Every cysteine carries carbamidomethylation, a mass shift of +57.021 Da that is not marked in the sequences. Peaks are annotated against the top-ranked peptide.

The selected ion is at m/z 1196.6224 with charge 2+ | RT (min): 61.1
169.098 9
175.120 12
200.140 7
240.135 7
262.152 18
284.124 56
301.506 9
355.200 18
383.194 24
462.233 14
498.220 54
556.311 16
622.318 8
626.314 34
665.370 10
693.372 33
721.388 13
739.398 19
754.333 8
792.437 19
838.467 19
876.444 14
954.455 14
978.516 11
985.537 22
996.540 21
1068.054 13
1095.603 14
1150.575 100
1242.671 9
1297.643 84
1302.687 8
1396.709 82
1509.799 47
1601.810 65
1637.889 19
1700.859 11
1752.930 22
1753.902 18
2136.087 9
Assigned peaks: 169.098 = int PA | 175.120 = y1 | 240.135 = b3-H2O | 262.152 = y2 | 284.124 = int PAD | 355.200 = b4 | 383.194 = int VPAD | 462.233 = y4 | 498.220 = int PADVD | 622.318 = b7-H2O | 626.314 = int PADVDK | 754.333 = y6 | 954.455 = y8 | 978.516 = b10-H2O | 996.540 = b10 | 1068.054 = y19^2+ | 1095.603 = b11 | 1150.575 = y10 | 1242.671 = b12 | 1297.643 = y11 | 1396.709 = y12 | 1509.799 = y13 | 1637.889 = y14 | 1752.930 = y15
Plausible peptides: {"ASVPADVDKIVFPVSIYEAESR": "99%"}
Modifications: none
Chemical formula: C108H170N26O35
Calculated mass: 2391.2322 Da
Error: -0.8 ppm
Intensity explained: 71%
Backbone bonds with an ion: 13 of 21
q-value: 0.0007
Protein's organism: Streptomyces peucetius
Observed mass: 2391.230 Da
Order taken from the database: A1-V3, A5-V7, P13-V14, S15-I16, Y17-E18, A19-E20

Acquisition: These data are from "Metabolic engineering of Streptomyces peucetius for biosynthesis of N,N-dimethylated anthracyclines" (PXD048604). The sample analysed here came from Streptomyces peucetius subsp. caesius. The proteins were cleaved with trypsin. Instrument: Q Exactive HF (fragmentation by HCD).